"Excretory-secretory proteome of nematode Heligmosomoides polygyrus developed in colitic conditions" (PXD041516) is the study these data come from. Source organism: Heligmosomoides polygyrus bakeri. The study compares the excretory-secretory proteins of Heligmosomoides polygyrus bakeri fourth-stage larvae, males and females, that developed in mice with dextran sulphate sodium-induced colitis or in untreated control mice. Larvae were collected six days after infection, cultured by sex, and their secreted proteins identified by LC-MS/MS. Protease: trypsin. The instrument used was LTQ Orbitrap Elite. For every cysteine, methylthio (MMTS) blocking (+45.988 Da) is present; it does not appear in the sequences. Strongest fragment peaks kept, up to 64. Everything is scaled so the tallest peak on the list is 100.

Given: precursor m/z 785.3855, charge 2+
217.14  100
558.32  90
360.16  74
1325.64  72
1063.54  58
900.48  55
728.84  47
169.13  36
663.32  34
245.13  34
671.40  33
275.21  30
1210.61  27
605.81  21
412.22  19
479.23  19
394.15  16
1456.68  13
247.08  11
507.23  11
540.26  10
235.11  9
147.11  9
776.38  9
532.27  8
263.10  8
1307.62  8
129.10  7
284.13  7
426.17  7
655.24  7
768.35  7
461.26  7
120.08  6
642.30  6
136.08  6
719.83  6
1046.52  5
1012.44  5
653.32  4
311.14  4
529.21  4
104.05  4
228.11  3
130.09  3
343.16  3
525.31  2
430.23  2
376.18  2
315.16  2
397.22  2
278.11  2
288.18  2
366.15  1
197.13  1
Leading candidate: IMDFYNDLPADKK
Assignment confidence: 0.99
Alternatives: none
Modified residues: none; Calculated mass: 1568.7545 Da; Precursor error: +1.3 ppm; Backbone bonds with an ion: 9 of 12; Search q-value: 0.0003; Organism: Heligmosomoides polygyrus; Measured neutral mass: 1568.756 Da; Order not shown by the fragments: N6-D7, P9-D11
Fragment assignments:
ion	m/z
imm M	104.05
imm F	120.08
y1-H2O	129.10
y1-NH3	130.09
imm Y	136.08
y1	147.11
a2	217.14
internal DF-CO	235.11
b2	245.13
internal MD	247.08
internal DF	263.10
y2	275.21
internal YN	278.11
internal PAD	284.13
internal FY	311.14
internal NDL	343.16
b3	360.16
internal PADK	412.22
internal DFY	426.17
a4	479.23
b4	507.23
y9++	532.27
y5	558.32
y10++	605.81
y11++	663.32
y6	671.40
y12-H2O++	719.83
y12++	728.84
precursor-H2O++	776.38
y8	900.48
b8	1012.44
y9-NH3	1046.52
y9	1063.54
y10	1210.61
y11-H2O	1307.62
y11	1325.64
y12	1456.68